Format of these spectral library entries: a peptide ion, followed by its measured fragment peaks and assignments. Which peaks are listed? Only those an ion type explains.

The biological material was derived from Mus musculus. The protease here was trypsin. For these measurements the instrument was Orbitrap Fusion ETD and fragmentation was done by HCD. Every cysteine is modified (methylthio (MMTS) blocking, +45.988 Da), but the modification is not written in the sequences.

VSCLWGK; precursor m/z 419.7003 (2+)
129.102 ... 28.8 (y1-H2O)
130.086 ... 13.6 (y1-NH3)
147.112 ... 27.3 (y1)
159.091 ... 100.0 (Imm-W)
159.113 ... 41.2 (a2)
169.096 ... 7.3 (b2-H2O)
186.124 ... 10.7 (y2-H2O)
187.108 ... 24.1 (b2)
204.134 ... 73.2 (y2)
209.041 ... 8.9 (int(SC-CO))
235.094 ... 11.5 (int(CL-CO))
237.036 ... 24.6 (int(SC))
244.108 ... 3.3 (int(WG))
263.089 ... 4.6 (int(CL))
272.175 ... 6.1 (int(LW-CO))
300.171 ... 7.7 (int(LW))
318.093 ... 3.5 (b3-H2O)
332.109 ... 3.4 (int(SCL-H2O))
350.120 ... 21.8 (int(SCL))
373.188 ... 15.5 (y3-NH3)
390.214 ... 84.3 (y3)
503.300 ... 22.0 (y4)
506.189 ... 6.1 (int(CLWG))
536.202 ... 10.2 (int(SCLW))
652.296 ... 27.0 (y5)
721.316 ... 3.5 (y6-H2O)
739.329 ... 64.5 (y6)
Match probability: 99%